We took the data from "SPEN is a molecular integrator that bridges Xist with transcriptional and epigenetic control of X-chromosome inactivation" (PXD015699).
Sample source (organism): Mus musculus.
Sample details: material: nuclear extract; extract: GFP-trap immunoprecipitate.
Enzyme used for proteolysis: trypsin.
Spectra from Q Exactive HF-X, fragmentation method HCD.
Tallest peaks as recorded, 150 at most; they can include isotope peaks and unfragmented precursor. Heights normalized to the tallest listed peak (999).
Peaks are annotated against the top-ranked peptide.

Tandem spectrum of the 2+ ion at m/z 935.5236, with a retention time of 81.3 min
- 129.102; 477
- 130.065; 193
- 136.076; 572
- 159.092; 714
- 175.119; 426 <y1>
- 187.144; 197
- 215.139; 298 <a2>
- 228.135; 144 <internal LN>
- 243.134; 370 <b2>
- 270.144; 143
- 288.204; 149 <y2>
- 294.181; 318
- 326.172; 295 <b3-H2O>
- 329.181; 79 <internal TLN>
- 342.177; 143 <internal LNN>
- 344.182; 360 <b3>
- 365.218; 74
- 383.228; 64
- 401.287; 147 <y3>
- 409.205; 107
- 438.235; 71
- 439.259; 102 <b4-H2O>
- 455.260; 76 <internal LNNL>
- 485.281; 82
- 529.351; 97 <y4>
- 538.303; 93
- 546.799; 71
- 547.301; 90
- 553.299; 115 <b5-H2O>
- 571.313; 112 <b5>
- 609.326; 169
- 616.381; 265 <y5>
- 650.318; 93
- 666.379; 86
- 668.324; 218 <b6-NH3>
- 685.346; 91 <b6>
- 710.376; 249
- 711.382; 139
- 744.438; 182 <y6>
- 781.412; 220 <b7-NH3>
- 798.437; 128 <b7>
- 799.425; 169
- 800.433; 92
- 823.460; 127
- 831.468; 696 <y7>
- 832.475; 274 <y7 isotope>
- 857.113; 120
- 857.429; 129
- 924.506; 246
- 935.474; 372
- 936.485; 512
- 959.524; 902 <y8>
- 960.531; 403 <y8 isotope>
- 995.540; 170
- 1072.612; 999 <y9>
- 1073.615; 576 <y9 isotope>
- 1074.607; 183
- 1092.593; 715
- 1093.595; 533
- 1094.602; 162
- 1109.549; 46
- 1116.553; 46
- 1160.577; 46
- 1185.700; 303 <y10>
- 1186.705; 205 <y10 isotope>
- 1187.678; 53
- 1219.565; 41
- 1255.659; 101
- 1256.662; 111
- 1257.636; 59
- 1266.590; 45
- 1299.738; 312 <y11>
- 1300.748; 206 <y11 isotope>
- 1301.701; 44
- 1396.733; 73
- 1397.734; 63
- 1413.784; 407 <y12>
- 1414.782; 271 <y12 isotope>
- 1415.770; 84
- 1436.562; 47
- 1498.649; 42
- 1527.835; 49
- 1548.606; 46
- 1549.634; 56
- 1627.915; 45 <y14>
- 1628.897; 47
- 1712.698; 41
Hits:
- LETLNNLLQSQSQLLR | very strong
Modifications: none; Molecular formula: C80H140N24O27; Calculated monoisotopic mass: 1869.0320 Da; Precursor mass error: +0.4 ppm; Share of listed intensity explained: 53%; Cleavages seen: 14 of 15; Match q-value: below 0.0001; From protein: Enkurin domain-containing protein 1 (Enkd1, Q7TSV9); Order taken from the database: L1-E2